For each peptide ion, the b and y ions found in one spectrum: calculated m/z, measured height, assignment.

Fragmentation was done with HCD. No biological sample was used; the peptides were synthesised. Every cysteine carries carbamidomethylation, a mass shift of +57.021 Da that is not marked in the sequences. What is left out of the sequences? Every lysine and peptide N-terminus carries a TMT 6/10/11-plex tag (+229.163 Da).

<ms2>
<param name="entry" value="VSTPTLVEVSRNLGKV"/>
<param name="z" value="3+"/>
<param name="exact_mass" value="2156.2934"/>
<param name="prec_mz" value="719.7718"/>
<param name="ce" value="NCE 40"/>
<mz_array>329.239 517.318 416.271 532.366 820.998 828.503 715.419 551.351 915.038 759.493 645.450 1056.614 927.571 475.344 1230.737 501.816 871.522 699.911 1329.805 1640.990 721.948 756.933 1101.694 458.301 615.872 665.406 772.472 1155.682 1442.889 813.475 1543.937 841.986</mz_array>
<intensity_array>999 747 631 589 589 547 515 484 400 337 231 231 200 158 137 126 126 95 84 84 74 63 63 53 53 53 53 53 53 32 32 21</intensity_array>
<label>"b1" "b3" "b2" "y3" "y13++" "b6" "b5" "y8++" "y15++" "y5" "y4" "b8" "b7" "y2" "y9" "y7++" "y14++" "b11++" "y10" "y13" "y11++" "b12++" "y8" "y6++" "y9++" "y10++" "y12++" "b9" "y11" "b13++" "y12" "b14++"</label>
</ms2>

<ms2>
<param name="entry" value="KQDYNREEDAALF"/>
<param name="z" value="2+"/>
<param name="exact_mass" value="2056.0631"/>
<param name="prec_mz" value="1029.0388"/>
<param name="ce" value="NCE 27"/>
<mz_array>818.920 946.499 889.957 830.514 1227.564 761.407 854.439 587.428 950.458 632.364 696.885 715.487 1470.650 279.170 1107.620 1342.591</mz_array>
<intensity_array>999 490 310 280 160 140 100 50 50 40 40 20 20 10 10 10</intensity_array>
<label>"b9++" "b12++" "b11++" "b3" "y10" "b8++" "b10++" "b1" "y8" "b6++" "b7++" "b2" "y12" "y2" "b5" "y11"</label>
</ms2>

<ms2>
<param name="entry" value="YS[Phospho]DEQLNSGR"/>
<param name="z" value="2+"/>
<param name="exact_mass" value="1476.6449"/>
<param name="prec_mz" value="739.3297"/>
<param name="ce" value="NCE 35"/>
<mz_array>803.401 393.234 175.119 674.358 918.428 433.215 546.299 319.172 675.259 232.140 932.360 560.232 1045.444 1159.487</mz_array>
<intensity_array>999 490 450 390 370 210 200 180 170 160 130 70 60 50</intensity_array>
<label>"y7" "b1" "y1" "y6" "y8" "y4" "y5" "y3" "b3" "y2" "b5" "b2" "b6" "b7"</label>
</ms2>

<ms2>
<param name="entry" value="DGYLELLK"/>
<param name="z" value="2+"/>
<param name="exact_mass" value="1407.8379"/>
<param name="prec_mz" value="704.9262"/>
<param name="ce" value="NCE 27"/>
<mz_array>376.276 345.197 602.444 807.409 565.282 489.360 678.366 731.486 920.493 844.570 1064.655 1033.577 402.219 1007.634</mz_array>
<intensity_array>999 659 639 569 529 470 470 460 440 350 340 330 250 100</intensity_array>
<label>"y1" "b1" "y3" "b5" "b3" "y2" "b4" "y4" "b6" "y5" "y7" "b7" "b2" "y6"</label>
</ms2>

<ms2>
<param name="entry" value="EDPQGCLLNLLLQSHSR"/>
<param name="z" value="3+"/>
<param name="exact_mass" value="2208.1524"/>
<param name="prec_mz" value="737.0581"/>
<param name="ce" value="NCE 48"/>
<mz_array>474.240 756.373 916.403 699.351 727.385 175.119 359.213 840.469 614.300 486.242 571.292 262.151 1067.596 1029.487 399.210 953.553 1180.680 1142.571 1256.614</mz_array>
<intensity_array>999 190 170 160 140 110 110 110 100 80 80 60 60 50 40 40 20 10 10</intensity_array>
<label>"b2" "b5" "b6" "b4" "y6" "y1" "b1" "y7" "y5" "y4" "b3" "y2" "y9" "b7" "y3" "y8" "y10" "b8" "b9"</label>
</ms2>

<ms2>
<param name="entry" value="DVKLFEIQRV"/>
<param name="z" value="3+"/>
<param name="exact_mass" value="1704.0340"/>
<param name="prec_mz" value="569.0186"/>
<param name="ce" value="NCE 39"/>
<mz_array>595.863 531.342 345.197 457.807 631.395 652.405 680.929 716.434 401.265 515.330 644.373 791.441 904.525 444.266 274.187 402.246 118.086 1190.719 801.523</mz_array>
<intensity_array>999 350 300 300 240 230 210 210 190 150 70 70 60 50 40 30 20 20 10</intensity_array>
<label>"b6++" "b5++" "b1" "b4++" "y8++" "b7++" "y9++" "b8++" "b3++" "y4" "y5" "y6" "y7" "b2" "y2" "y3" "y1" "b6" "b3"</label>
</ms2>